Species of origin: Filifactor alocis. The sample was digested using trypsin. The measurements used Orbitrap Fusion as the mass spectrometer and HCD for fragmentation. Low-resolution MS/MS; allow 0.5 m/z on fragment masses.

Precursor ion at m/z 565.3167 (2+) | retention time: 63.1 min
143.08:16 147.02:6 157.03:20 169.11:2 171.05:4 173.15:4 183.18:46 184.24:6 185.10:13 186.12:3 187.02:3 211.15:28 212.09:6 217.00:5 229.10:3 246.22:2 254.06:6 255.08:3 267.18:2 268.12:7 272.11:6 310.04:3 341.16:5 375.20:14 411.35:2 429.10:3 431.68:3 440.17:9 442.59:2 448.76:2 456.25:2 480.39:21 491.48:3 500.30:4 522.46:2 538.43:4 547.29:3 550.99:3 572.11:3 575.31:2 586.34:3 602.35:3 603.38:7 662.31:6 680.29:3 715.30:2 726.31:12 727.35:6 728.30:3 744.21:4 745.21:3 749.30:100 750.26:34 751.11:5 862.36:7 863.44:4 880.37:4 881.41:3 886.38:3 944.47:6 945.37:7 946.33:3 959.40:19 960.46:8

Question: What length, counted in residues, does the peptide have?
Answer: It contains 10 residues.

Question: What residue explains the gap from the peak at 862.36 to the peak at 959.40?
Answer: The gap equals 97.04 and corresponds to proline (P), which has a residue mass of 97.05.

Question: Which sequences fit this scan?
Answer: GLPLPNEVYK
Conf.: very high, 99%

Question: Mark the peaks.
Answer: a2 = 143.08, y1 = 147.02, b2 = 171.05, b3 = 268.12, y2 = 310.04, y6²⁺ = 375.20, y7²⁺ = 431.68, y8²⁺ = 480.39, b6-NH3 = 575.31, y6 = 749.30, y6 M+1 = 750.26, y7 = 862.36, y7 M+1 = 863.44, y8 = 959.40, y8 M+1 = 960.46

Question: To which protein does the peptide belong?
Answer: Branched-chain amino acid ABC transporter, permease protein (HMPREF0389_01011, D6GQN6), residues 275 to 284.

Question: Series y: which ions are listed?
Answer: y1, y2, y6, y7 and y8.